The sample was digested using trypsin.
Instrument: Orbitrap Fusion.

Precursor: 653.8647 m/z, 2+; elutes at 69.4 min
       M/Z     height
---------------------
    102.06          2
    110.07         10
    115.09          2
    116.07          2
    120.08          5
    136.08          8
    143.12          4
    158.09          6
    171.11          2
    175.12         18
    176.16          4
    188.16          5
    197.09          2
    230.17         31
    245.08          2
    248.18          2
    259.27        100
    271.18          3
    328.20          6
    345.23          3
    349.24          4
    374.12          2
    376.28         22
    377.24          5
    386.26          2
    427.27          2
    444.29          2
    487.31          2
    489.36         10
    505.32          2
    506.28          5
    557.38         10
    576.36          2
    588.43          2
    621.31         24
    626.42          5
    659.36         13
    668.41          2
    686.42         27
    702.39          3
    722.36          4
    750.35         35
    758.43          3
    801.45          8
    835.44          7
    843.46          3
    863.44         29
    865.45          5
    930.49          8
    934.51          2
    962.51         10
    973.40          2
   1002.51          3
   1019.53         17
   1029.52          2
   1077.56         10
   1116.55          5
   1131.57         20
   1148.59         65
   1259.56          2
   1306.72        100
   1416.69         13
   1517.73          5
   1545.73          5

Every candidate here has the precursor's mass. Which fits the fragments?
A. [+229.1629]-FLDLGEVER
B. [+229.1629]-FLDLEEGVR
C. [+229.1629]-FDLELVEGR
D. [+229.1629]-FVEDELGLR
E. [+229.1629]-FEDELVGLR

The answer is E. Compare the matched b and y ions: 4 for A, 4 for B, 4 for C, 7 for D and 14 for E.

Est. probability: 99%
Ions assigned: 175.12 y1 +R, 345.23 y3 +GL, 444.29 y4 +V, 557.38 y5 +L, 686.42 y6 +E, 801.45 y7 +D, 930.49 y8 +E, 377.24 b1 +[+229.1629]-F, 506.28 b2 +E, 621.31 b3 +D, 750.35 b4 +E, 863.44 b5 +L, 962.51 b6 +V, 1019.53 b7 +G, 158.09 y1-NH3, 271.18 y2-NH3, 328.20 y3-NH3, 427.27 y4-NH3, 668.41 y6-H2O, 349.24 a1, 722.36 a4, 835.44 a5, 934.51 a6, 1306.72 p, 374.12 internal EDE, 102.06 imm(E), 120.08 imm(F), 230.17 tag ion